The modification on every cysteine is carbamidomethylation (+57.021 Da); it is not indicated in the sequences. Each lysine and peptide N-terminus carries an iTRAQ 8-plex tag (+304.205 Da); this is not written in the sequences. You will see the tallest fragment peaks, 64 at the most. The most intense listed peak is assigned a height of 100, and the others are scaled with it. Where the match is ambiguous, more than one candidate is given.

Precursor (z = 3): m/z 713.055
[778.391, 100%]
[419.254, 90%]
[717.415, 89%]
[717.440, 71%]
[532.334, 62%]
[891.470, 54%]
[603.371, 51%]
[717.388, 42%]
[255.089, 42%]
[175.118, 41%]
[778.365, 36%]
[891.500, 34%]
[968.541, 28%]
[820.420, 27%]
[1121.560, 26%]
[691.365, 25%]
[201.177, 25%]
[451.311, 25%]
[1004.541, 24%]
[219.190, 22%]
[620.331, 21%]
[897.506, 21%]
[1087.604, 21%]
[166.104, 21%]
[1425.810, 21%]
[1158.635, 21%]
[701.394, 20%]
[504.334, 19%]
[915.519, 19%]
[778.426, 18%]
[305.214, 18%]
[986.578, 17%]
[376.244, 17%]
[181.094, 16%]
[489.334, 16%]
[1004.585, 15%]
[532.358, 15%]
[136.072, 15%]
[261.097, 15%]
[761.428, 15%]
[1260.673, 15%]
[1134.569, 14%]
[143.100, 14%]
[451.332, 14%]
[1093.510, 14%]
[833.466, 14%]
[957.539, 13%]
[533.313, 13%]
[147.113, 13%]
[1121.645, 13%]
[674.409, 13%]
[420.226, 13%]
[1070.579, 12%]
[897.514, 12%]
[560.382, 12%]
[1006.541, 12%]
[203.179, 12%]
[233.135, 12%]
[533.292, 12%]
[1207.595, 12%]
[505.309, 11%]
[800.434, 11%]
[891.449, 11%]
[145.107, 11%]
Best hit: NIANPTAM(+15.99)LLSASNMLR
ID confidence: 0.99
Modified residues: oxidation on M8
Formula: C83[13C]7H157N26[15N]O28S2
Monoisotopic mass: 2136.1338 Da
Explained intensity: 41%
Cleavages seen: 11 of 16
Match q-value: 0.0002
Source protein: Isocitrate dehydrogenase [NAD] subunit, mitochondrial (IDH3B, A0ABI7Z059)
Protein positions: 318-334
Neutral mass: 2136.143 Da
Assigned peaks: y7 (778.39) | b1 (419.25) | b4 (717.42) | b2 (532.33) | y8 (891.47) | b3 (603.37) | y1 (175.12) | b7-H2O (968.54) | y6 (691.37) | y9 (1004.54) | b6-H2O (897.51) | b6 (915.52) | whole tag (305.21) | y10-NH3 (1134.57) | y4 (533.29)

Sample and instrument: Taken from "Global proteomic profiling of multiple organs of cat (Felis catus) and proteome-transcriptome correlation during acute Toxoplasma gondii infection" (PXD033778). Sample from Felis catus. Sample details: time: 7 days post-infection. Proteins were subjected to digestion with trypsin. Measured on TripleTOF 5600.